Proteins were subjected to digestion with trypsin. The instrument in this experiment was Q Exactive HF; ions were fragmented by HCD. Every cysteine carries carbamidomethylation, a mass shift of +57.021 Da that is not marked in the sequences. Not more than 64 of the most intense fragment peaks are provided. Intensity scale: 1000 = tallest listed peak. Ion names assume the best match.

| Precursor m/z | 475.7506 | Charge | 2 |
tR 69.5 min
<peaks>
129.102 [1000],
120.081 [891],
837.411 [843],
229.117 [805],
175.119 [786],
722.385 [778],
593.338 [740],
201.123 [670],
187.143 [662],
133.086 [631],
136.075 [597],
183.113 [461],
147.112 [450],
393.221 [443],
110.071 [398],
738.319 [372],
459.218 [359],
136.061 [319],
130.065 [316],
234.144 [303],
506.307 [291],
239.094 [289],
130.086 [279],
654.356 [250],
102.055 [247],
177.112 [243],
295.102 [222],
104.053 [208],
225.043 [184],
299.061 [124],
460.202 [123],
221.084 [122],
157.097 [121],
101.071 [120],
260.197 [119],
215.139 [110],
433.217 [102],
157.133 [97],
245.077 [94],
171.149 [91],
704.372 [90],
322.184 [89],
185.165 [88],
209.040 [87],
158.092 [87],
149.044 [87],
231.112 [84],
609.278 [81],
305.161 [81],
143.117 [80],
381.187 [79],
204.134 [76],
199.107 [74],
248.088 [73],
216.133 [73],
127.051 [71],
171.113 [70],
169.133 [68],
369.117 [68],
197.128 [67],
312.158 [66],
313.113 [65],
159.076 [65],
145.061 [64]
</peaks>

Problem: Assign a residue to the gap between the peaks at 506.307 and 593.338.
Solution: The spacing of 87.031 matches serine (S), whose residue mass is 87.032.

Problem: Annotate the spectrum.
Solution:
102.055: imm. E
120.081: imm. F
158.092: y1-NH3
175.119: y1
201.123: a2
229.117: b2
305.161: y2-NH3
322.184: y2
393.221: y3
506.307: y4
593.338: y5
704.372: y6-H2O
722.385: y6
837.411: y7

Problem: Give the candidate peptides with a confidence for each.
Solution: LDESIAFR (confidence 99%)

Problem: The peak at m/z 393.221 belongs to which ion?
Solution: Assignment for m/z 393.221: y3, i.e. the last 3 residues (AFR), charge 1+.